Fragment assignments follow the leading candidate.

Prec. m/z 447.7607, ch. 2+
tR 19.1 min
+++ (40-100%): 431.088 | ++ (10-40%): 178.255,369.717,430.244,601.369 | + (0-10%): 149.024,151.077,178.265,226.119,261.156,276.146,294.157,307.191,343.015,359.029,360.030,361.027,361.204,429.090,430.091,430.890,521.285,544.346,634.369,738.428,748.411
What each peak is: y2 = 261.156; b3-H2O = 276.146; b3 = 294.157; y7-NH3(2+) = 361.204; y7(2+) = 369.717; b6 = 521.285; y5 = 544.346; y6 = 601.369; b7 = 634.369; y7 = 738.428; b8 = 748.411
Best hit: GVHGGLINK (0.75); GVHGGILNK (0.25)

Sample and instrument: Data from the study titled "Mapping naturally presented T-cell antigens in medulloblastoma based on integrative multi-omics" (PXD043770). The sample originates from Homo sapiens. Experimental condition: material: brain tumor tissue; clinical group: medulloblastoma; extract: HLA class I immunoprecipitation (W6/32). No protease step here; the peptides were measured undigested. The measurements used Orbitrap Fusion Lumos as the mass spectrometer and CID for fragmentation.